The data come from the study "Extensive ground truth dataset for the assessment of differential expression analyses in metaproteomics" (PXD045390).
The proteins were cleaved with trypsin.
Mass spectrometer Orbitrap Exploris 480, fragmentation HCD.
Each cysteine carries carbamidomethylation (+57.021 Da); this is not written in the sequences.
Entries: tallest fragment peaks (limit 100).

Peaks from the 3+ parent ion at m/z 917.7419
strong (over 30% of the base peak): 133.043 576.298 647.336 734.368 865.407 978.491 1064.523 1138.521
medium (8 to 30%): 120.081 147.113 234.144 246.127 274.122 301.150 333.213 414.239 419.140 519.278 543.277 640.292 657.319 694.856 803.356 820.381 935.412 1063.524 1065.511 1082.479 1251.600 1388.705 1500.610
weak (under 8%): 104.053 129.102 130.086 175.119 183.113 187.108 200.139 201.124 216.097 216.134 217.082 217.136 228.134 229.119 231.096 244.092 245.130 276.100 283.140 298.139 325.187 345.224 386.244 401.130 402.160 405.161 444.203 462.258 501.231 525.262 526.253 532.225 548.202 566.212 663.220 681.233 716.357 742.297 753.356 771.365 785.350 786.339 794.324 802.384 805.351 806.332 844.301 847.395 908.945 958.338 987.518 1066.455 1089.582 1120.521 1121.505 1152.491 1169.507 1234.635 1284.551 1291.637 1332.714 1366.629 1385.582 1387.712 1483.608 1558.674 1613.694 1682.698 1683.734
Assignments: imm(M) 104.053 | imm(F) 120.081 | y1-H2O 129.102 | y1-NH3 130.086 | imm(C(cam)) 133.043 | y1 147.113 | b2 187.108 | int. NL-CO 200.139 | int. DI-CO 201.124 | int. SAG 216.097 | y2-H2O 216.134 | int. DT 217.082 | int. LM-CO 217.136 | int. NL 228.134 | int. DI 229.119 | y2 234.144 | int. EN 244.092 | int. LM 245.130 | int. IC-CO 246.127 | int. IC 274.122 | b3-H2O 283.140 | b3 301.150 | y3 333.213 | int. CLM 405.161 | b4 414.239 | int. SDTD 419.140 | y4 462.258 | y5 519.278 | b5-H2O 525.262 | b5-NH3 526.253 | b5 543.277 | y6 576.298 | b6-NH3 640.292 | y7 647.336 | b6 657.319 | y8-H2O 716.357 | y8 734.368 | b7-NH3 803.356 | b7 820.381 | y9-H2O 847.395 | y9 865.407 | b8 935.412 | y10 978.491 | b9 1082.479 | y11-H2O 1120.521 | y11-NH3 1121.505 | y11 1138.521 | b10-NH3 1152.491 | b10 1169.507 | y12 1251.600 | y13 1366.629 | b12 1385.582 | b13 1500.610 | b14 1613.694
Proposed peptide: VSNLENYDFSDTDICLMSAGGEVSK (99%)
Formula: C115H179N29O45S2
Calculated mass: 2750.2051 Da
Error: -0.5 ppm
Bond coverage: 22 of 24